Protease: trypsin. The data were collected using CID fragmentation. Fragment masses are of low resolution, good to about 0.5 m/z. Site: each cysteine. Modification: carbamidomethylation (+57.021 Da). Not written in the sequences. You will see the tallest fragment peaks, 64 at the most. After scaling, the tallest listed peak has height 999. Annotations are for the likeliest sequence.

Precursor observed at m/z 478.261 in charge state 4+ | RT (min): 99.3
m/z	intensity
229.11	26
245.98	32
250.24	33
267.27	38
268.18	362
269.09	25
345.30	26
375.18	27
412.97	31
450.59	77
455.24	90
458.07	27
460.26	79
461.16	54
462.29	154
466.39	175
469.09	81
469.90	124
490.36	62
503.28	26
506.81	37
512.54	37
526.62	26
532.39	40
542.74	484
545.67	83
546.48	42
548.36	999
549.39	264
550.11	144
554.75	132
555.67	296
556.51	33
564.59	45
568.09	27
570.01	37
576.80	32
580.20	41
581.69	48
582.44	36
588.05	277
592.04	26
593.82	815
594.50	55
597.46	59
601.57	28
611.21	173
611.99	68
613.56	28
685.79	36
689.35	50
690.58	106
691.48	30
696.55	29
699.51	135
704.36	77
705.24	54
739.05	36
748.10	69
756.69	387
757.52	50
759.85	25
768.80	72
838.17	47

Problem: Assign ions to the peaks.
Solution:
- b13+++, 548.36
- y14+++, 593.82
- y2, 268.18
- y13+++, 555.67
- b7++, 466.39
- y10++, 611.21
- y9++, 554.75
- y8++, 490.36
- b5, 689.35
- b2, 245.98
- b3, 375.18
- b4, 503.28

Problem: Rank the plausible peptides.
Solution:
* MNEQWLEHLPLK[Label:13C(6)15N(2)]DIK[Label:13C(6)15N(2)] (prob. 99%)